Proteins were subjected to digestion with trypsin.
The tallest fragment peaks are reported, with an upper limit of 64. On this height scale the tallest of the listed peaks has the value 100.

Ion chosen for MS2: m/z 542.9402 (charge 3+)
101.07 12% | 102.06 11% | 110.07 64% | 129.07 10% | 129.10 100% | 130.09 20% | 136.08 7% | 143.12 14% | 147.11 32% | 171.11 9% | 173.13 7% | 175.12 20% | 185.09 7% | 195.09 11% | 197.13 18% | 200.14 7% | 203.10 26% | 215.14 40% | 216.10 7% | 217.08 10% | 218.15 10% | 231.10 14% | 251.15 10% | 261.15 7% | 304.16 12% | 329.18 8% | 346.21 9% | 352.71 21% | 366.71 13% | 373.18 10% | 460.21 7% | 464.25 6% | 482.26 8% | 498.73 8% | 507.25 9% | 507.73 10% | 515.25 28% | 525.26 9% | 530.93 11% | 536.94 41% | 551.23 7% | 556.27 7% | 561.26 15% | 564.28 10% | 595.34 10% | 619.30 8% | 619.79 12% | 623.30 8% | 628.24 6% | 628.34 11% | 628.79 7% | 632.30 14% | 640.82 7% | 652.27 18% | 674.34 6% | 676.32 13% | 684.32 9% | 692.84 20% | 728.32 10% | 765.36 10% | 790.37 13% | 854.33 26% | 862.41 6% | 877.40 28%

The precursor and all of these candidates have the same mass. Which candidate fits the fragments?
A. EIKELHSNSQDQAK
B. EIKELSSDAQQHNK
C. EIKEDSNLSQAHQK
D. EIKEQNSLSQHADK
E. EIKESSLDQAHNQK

EIKELHSNSQDQAK, listed as A. The matched b and y ions number 10 for A, 6 for B, 4 for C, 6 for D and 5 for E.

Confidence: 99%
Matched peaks: 129.10 = y1-H2O | 110.07 = imm H | 536.94 = prec-H2O+++ | 215.14 = a2 | 147.11 = y1 | 877.40 = y8 | 692.84 = y12++ | 130.09 = y1-NH3 | 632.30 = b11-H2O++ | 676.32 = y6 | 366.71 = b6-H2O++ | 790.37 = y7 | 619.79 = y11-H2O++ | 101.07 = imm Q | 102.06 = a1 | 564.28 = y10++ | 507.73 = y9++ | 251.15 = LH internal | 595.34 = b5-H2O | 218.15 = y2 | 346.21 = y3 | 329.18 = y3-NH3 | 482.26 = b4-H2O | 498.73 = y9-H2O++ | 200.14 = y2-H2O | 628.79 = y11++ | 216.10 = SQ internal